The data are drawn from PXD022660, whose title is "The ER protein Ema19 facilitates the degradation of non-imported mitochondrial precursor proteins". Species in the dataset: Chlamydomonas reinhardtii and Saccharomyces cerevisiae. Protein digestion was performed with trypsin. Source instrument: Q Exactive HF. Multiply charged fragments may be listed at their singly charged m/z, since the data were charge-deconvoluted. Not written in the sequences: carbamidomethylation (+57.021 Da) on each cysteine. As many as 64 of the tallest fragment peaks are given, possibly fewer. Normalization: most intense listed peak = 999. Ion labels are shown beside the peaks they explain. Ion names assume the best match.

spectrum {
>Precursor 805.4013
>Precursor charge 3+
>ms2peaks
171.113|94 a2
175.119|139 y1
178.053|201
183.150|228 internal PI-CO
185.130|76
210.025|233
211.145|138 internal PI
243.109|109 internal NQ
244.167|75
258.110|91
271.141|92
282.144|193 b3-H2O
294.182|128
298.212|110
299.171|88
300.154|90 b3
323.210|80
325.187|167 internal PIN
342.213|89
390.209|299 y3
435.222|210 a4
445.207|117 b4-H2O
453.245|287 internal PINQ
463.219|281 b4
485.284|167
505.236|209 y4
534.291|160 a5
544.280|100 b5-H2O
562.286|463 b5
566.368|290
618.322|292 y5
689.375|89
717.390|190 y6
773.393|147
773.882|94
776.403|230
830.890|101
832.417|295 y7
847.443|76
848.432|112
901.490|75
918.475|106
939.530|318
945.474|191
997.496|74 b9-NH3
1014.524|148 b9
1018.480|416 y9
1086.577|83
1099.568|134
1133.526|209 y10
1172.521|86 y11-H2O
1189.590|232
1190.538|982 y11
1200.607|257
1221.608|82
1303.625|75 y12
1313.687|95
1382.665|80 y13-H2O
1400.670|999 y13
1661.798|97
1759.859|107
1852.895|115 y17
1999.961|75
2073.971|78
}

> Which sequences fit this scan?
{"PTTYVPINQPIGDGEDVIDTNR": 0.99}